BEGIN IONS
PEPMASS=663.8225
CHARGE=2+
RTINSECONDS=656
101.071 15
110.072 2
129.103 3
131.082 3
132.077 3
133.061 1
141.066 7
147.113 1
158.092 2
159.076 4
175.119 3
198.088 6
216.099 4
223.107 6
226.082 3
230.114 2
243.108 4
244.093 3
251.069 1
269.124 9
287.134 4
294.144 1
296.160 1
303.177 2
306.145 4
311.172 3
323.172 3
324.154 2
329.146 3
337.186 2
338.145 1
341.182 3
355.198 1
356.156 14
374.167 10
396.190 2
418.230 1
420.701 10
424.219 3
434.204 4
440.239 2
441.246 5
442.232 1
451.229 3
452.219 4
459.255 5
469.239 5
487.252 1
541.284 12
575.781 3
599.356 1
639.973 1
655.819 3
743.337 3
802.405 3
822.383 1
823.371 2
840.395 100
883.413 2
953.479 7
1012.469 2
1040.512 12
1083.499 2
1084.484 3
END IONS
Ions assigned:
175.119: y1 +R
303.177: y3 +GA
440.239: y4 +H
541.284: y5 +T
743.337: y7 +SD
840.395: y8 +P
420.701: y8^2+
953.479: y9 +L
1040.512: y10 +S
159.076: b2 +GT
287.134: b3 +Q
374.167: b4 +S
487.252: b5 +L
158.092: y1-NH3
822.383: y8-H2O
823.371: y8-NH3
575.781: y11-H2O^2+
141.066: b2-H2O
269.124: b3-H2O
356.156: b4-H2O
469.239: b5-H2O
131.082: a2
459.255: a5
198.088: int QS-H2O
216.099: int QS
230.114: int TQ
101.071: immonium Q
110.072: immonium H
Suggested sequence: GTQSLPSDTHGAR
Reliability: high
Also possible: none in contention
PTMs: none
Calculated mass: 1325.6324 Da
Intensity explained: 73%
Bonds covered: 9 of 12
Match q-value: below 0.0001
Source protein: Polyketide synthase type I (MXAN_4298, Q1D4F0)
Protein positions: 1364-1376
Taxon: Myxococcus xanthus
Neutral mass: 1325.630 Da

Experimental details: The analysed material came from Myxococcus xanthus DK 1622. Sample conditions: strain: DK1622 derivative. Protease used: trypsin. The peptides were measured on Q Exactive.